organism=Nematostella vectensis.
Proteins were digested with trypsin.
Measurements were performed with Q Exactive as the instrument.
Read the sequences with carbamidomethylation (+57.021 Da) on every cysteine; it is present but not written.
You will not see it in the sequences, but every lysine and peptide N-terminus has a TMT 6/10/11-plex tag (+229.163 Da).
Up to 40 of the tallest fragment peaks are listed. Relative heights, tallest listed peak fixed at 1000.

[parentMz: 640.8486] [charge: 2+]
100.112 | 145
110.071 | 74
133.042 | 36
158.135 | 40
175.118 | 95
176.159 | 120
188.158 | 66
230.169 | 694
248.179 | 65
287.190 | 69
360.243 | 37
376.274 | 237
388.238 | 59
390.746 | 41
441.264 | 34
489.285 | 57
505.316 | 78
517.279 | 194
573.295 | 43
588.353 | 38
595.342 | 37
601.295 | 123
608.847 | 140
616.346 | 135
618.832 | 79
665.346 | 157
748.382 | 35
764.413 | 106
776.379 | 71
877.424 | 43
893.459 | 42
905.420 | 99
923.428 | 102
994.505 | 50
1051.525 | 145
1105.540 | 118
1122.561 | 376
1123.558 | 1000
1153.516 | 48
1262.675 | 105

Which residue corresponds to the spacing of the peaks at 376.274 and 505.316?
The separation is 129.042, consistent with glutamate (E) at residue mass 129.043.

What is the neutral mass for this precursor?
A neutral mass of 1279.683 Da follows from (m/z − 1.00728) × 2.

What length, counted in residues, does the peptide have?
A total of 7 residues.

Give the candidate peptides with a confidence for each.
GTEVCEK
Certainty: 99%
Not ruled out: n/a

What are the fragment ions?
133.042 [imm. C(cam)]; 230.169 [cleaved tag]; 287.190 [b1]; 360.243 [a2]; 376.274 [y1]; 388.238 [b2]; 489.285 [a3]; 505.316 [y2]; 517.279 [b3]; 588.353 [a4]; 616.346 [b4]; 665.346 [y3]; 748.382 [a5]; 764.413 [y4]; 776.379 [b5]; 877.424 [a6]; 893.459 [y5]; 905.420 [b6]; 994.505 [y6]

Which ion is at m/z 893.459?
The ion at m/z 893.459 is y5, corresponding to the last 5 residues (EVCEK), charge 1+.

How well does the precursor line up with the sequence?
m/z (calc) = 640.8497; error = -1.7 ppm.

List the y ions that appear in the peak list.
y1, y2, y3, y4, y5 and y6.

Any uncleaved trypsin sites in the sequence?
None were missed.